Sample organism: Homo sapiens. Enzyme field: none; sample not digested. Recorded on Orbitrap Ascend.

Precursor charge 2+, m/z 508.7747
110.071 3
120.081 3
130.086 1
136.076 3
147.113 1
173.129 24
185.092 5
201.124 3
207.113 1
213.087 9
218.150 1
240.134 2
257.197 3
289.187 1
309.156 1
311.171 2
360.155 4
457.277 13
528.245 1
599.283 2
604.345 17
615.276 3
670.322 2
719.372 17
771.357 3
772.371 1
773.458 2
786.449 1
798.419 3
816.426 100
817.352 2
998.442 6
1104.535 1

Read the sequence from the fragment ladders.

The 2+ precursor at m/z 508.7747 corresponds to a neutral mass of 1015.535 Da.

y series, C-terminal end first, starting from the mass of water plus a proton (19.018):
y1 147.113: +128.095 = K
y2 218.150: +71.037 = A
y3 289.187: +71.037 = A
y5 457.277: +168.090 = perhaps A + P (order unknown)
y6 604.345: +147.068 = F
y7 719.372: +115.027 = D
y8 816.426: +97.054 = P
Step from the final y ion to the whole peptide (MH+): 200.12 = perhaps L/I + S, or T + V (order unknown)

From these steps alone: <200.12>PDF<168.090>AAK.

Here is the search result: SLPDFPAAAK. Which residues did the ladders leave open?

- SL: calculated 200.116, observed 200.12
- PA: calculated 168.090, observed 168.090
Peptide mass: 1015.534 Da (calculated).

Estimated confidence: 0.99
Identified fragments: y_8 (816.426) | a_2 (173.129) | y_7 (719.372) | y_6 (604.345) | y_5 (457.277) | internal PD (213.087) | internal PD-CO (185.092) | internal PDF (360.155) | y_8-H2O (798.419) | immonium F (120.081) | b_2 (201.124) | internal PDFPAA (599.283) | internal PAAA (311.171) | internal PAA (240.134) | y_2 (218.150) | y_1 (147.113) | internal PDFPA (528.245) | y_3 (289.187) | y_1-NH3 (130.086)